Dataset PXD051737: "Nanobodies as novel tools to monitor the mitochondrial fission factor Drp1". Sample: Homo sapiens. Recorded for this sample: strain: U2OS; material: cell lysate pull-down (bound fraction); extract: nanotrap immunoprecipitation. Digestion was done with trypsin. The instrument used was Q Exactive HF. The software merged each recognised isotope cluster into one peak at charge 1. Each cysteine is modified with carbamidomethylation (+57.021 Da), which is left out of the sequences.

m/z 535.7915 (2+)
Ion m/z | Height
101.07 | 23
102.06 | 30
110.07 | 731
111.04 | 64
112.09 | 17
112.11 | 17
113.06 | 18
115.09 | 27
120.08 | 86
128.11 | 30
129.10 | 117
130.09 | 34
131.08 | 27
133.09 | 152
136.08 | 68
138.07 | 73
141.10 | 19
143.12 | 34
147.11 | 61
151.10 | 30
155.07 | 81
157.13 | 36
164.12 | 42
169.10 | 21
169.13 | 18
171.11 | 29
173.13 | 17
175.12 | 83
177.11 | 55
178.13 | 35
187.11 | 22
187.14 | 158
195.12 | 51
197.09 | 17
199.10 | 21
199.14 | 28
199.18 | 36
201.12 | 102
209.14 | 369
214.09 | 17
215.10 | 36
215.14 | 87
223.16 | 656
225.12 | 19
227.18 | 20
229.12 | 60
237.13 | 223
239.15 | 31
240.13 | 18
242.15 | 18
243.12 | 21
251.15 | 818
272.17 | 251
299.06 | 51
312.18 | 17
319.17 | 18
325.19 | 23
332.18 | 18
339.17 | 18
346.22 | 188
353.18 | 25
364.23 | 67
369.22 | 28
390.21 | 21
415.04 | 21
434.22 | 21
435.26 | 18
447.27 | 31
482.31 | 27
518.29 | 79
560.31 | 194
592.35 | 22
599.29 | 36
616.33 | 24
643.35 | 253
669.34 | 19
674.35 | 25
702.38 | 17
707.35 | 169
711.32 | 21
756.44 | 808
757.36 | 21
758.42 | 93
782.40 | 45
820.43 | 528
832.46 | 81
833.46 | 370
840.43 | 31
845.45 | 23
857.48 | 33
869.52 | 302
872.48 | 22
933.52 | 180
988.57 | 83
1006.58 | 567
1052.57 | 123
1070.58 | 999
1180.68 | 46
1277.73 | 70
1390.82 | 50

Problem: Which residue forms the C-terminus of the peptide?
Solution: Arginine, written R.

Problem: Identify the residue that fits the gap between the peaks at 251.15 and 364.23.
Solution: gap=113.08; residue=leucine or isoleucine (L/I); residue mass=113.08

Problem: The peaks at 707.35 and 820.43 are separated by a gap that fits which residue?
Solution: A residue mass of 113.08, that of leucine or isoleucine (L/I), matches the observed gap of 113.08.

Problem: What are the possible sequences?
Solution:
* HLLM(ox)GLASGR (99%)

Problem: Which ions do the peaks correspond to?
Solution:
  175.12 y1
  319.17 y3
  390.21 y4
  560.31 y6
  707.35 y7
  820.43 y8
  933.52 y9
  251.15 b2
  364.23 b3
  643.35 y7-CH4SO
  756.44 y8-CH4SO
  869.52 y9-CH4SO
  346.22 b3-H2O
  447.27 b4-CH4SO
  223.16 a2
  1070.58 precursor
  242.15 int GLA
  110.07 imm H
  112.09 imm R-NH3

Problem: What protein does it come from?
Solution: Protein deacetylase HDAC6 (HDAC6, Q9UBN7), residues 764 to 773.

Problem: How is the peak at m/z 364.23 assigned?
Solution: The ion at m/z 364.23 is b3, corresponding to the first 3 residues (HLL), charge 1+.

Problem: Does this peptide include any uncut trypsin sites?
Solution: Missed sites: 0.